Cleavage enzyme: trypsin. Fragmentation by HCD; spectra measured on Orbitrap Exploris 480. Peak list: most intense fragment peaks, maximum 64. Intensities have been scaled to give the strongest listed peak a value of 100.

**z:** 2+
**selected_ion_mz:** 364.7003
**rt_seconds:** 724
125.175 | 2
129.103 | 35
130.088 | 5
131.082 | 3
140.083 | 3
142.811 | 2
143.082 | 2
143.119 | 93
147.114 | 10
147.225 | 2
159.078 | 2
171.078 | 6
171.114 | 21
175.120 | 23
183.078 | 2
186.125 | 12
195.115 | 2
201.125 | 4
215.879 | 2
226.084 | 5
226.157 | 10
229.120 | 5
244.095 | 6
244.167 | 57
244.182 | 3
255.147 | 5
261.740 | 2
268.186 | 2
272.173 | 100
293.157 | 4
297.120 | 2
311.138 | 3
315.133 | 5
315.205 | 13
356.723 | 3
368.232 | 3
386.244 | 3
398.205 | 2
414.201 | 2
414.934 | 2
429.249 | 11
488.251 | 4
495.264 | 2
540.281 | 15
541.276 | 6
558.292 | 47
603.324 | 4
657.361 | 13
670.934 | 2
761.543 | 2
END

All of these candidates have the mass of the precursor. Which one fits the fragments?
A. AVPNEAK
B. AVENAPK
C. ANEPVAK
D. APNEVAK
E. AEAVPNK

B, sequence AVENAPK.

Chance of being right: 0.99
Explained peaks:
* 147.114 = y1 +K
* 244.167 = y2 +P
* 315.205 = y3 +A
* 429.249 = y4 +N
* 558.292 = y5 +E
* 657.361 = y6 +V
* 171.114 = b2 +AV
* 414.201 = b4 +EN
* 129.103 = y1-H2O
* 130.088 = y1-NH3
* 226.157 = y2-H2O
* 540.281 = y5-H2O
* 143.119 = a2
* 201.125 = int. VE-CO
* 226.084 = int. EN-H2O
* 229.120 = int. VE
* 244.095 = int. EN
* 297.120 = int. ENA-H2O
* 315.133 = int. ENA